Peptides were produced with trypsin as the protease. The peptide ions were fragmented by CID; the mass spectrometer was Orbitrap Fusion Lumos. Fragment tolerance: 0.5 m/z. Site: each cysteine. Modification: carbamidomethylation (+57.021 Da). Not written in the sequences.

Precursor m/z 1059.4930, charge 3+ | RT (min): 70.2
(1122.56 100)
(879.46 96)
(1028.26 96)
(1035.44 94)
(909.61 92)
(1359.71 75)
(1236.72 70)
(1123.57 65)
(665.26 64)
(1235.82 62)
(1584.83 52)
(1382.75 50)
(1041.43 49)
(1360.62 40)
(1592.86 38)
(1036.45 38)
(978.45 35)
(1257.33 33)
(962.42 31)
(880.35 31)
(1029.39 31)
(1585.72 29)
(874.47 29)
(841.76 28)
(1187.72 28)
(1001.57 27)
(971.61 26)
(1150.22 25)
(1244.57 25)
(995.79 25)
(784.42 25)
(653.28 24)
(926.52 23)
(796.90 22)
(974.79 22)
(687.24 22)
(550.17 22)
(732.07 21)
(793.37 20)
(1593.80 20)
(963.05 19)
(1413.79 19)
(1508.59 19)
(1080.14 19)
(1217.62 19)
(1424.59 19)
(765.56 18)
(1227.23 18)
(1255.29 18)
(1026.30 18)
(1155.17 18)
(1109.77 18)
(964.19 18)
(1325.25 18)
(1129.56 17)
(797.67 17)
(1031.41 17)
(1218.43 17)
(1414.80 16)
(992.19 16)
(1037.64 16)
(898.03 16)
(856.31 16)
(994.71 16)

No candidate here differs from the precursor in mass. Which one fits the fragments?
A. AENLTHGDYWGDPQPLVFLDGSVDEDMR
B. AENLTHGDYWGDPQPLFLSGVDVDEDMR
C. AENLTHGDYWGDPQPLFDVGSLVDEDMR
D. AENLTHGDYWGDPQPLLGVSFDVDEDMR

Candidate B. The b and y ions that match come to 15 for A, 22 for B, 20 for C and 17 for D.

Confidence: 90%
Peak annotations: y4 550.17 | y5 665.26 | y14^2+ 796.90 | b15^2+ 841.76 | y7 879.46 | y7 isotope 880.35 | b16^2+ 898.03 | y16^2+ 909.61 | b17^2+ 971.61 | y8 978.45 | y18^2+ 995.79 | b9 1001.57 | b18^2+ 1028.26 | y9 1035.44 | y9 isotope 1036.45 | y10 1122.56 | y10 isotope 1123.57 | b10 1187.72 | y11-H2O 1217.62 | y11-H2O isotope 1218.43 | y11 1235.82 | b11 1244.57 | b12 1359.71 | b12 isotope 1360.62 | y12 1382.75 | b14 1584.83 | b14 isotope 1585.72 | y14 1592.86 | y14 isotope 1593.80